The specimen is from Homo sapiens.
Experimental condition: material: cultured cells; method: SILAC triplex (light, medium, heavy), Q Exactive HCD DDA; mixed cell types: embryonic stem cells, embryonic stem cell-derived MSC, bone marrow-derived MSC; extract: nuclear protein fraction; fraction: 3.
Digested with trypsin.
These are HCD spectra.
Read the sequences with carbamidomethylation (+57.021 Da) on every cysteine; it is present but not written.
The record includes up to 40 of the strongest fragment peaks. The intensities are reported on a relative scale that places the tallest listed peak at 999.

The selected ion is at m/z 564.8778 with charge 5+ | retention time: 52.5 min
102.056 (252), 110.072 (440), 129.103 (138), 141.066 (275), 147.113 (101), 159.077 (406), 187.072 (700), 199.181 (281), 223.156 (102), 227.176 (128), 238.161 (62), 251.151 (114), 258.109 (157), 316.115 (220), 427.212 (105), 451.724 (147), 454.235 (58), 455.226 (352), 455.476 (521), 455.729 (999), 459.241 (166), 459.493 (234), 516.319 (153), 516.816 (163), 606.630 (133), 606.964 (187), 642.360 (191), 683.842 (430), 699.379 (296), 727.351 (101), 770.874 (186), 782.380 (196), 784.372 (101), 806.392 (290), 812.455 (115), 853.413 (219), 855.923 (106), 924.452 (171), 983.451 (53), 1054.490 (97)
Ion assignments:
* 102.056 = E immonium
* 110.072 = H immonium
* 129.103 = y1-H2O
* 147.113 = y1
* 159.077 = a2
* 187.072 = b2
* 258.109 = b3
* 683.842 = y13²⁺
* 727.351 = y14²⁺
* 770.874 = y15²⁺
* 782.380 = b8
* 806.392 = y16²⁺
* 855.923 = y17²⁺
* 983.451 = y9
* 1054.490 = y10
Match: GEAAAERPGEAAVASSPSKANGQEN(+0.98)GHVK
Confidence in the match: about even
Lower-ranked matches: GEAAAERPGEAAVASSPSKAN(+0.98)GQENGHVK [about even]; GEAAAERPGEAAVASSPSKANGQ(+0.98)ENGHVK [less likely]
Localization is not certain.
Taxon: Homo sapiens